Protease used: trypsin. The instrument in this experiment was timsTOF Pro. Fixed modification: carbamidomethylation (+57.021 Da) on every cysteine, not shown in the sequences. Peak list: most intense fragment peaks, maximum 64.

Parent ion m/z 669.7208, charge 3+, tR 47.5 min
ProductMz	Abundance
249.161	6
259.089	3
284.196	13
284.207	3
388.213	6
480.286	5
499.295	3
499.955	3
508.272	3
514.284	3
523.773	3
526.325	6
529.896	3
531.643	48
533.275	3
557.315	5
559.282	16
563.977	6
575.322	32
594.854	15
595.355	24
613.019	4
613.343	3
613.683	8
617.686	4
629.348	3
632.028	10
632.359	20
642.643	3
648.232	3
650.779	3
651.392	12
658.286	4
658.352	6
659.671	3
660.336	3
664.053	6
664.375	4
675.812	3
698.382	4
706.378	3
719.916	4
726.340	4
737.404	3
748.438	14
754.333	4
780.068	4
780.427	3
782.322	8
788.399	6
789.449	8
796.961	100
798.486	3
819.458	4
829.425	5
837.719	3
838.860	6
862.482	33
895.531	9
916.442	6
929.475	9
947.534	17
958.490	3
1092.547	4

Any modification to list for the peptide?
No, there is none to report.

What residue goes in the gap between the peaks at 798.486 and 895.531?
Gap 97.045: proline (P), residue mass 97.053.

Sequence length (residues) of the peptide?
It contains 19 residues.

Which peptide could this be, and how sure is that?
IGIMPGHIHRPGPIGIVSR (very high, 99%)

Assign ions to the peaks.
796.96 -> y15^2, 862.48 -> y16^2, 575.32 -> y16^3, 632.36 -> y18^3 isotope, 947.53 -> y18^2, 594.85 -> y11^2, 748.44 -> y14^2, 284.20 -> b3, 651.39 -> y12^2, 632.03 -> y18^3, 895.53 -> y9, 388.21 -> internal HIH, 664.05 -> prec-NH3^3, 526.33 -> y10^2, 613.02 -> y17^3, 698.38 -> internal PGHIHR, 819.46 -> b8, 719.92 -> y13^2, 706.38 -> b7, 798.49 -> y8